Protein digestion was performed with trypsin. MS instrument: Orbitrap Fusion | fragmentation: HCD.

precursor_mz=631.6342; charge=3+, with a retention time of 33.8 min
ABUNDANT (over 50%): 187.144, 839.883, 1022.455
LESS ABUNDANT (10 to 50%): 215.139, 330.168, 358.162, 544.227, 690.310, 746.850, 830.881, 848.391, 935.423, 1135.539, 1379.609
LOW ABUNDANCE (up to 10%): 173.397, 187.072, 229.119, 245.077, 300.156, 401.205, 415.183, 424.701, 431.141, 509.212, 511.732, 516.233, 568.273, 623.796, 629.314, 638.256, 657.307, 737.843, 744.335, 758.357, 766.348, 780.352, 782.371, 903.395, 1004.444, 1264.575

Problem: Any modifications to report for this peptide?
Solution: No, nothing to report.

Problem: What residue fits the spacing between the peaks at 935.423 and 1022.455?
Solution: The match is serine (S): gap 87.032, residue mass 87.032.

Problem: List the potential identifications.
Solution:
#1 TIDAIDEISSPLEHDHT (prob. 99%)

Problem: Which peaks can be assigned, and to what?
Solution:
a2	187.144
y9	1022.455
y15 2+	839.883
y7	848.391
y8	935.423
b2	215.139
y12 2+	690.310
y10	1135.539
y12	1379.609
y13 2+	746.850
y15-H2O 2+	830.881
int(IDE)	358.162
b3	330.168
y14 2+	782.371
y11	1264.575
y4	509.212
int(IDA)	300.156
b4	401.205
int(DE)	245.077
y9-H2O	1004.444
int(DAID)	415.183
b6	629.314
int(DA)	187.072
y5	638.256
y10 2+	568.273
int(ID)	229.119
y9 2+	511.732
y7 2+	424.701
y13-H2O 2+	737.843
b7	758.357
y11-H2O 2+	623.796

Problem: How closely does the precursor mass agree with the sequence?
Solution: The m/z calculates to 631.6339, so the error is +0.4 ppm.

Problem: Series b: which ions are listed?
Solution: b2, b3, b4, b6 and b7.